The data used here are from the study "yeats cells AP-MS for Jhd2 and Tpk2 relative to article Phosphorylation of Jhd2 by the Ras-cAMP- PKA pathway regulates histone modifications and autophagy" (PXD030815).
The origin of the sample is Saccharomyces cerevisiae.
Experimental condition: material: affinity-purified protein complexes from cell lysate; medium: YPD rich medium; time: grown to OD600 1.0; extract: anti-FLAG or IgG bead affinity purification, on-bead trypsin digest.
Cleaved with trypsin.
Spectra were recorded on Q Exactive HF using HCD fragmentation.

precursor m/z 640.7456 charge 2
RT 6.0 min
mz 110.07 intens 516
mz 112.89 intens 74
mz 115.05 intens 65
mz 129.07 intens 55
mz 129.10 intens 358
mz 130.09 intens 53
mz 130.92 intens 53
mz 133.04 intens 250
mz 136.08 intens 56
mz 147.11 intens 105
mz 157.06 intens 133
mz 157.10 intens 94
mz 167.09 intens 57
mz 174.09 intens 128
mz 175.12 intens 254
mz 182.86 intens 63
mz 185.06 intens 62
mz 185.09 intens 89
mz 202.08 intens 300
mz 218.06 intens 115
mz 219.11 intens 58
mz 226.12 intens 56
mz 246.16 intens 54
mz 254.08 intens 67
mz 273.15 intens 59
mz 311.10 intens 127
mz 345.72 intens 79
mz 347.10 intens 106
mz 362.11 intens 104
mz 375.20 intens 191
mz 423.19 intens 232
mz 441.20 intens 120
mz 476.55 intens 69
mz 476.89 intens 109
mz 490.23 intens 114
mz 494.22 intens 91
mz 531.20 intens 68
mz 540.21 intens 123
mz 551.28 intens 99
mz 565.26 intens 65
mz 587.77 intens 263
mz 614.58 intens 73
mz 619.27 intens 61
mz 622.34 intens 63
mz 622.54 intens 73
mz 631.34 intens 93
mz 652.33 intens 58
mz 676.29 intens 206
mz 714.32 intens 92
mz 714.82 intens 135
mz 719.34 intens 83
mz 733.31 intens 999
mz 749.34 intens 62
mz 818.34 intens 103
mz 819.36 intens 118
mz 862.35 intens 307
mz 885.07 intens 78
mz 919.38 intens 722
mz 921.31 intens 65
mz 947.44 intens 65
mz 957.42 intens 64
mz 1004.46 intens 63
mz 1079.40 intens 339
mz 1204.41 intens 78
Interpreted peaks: 175.12 y1+; 375.20 y3+; 490.23 y4+; 619.27 y5+; 676.29 y6+; 733.31 y7+; 862.35 y8+; 919.38 y9+; 1079.40 y10+; 540.21 y10++; 202.08 b2+; 362.11 b3+; 531.20 y10-H2O++; 185.06 b2-NH3+; 174.09 a2+; 115.05 int(GG); 218.06 int(C[+57.0215]G); 347.10 int(C[+57.0215]GE); 133.04 Imm-C(cam)
Hits:
1) SNC[+57.0215]GEGGEDAER - near certain
Mods: carbamidomethylation on C3; Formula: C46H73N17O24S; Error: +2.4 ppm; Intensity explained: 49%; Source protein: Glutamate synthase [NADH] (GLT1, Q12680); Organism: Saccharomyces cerevisiae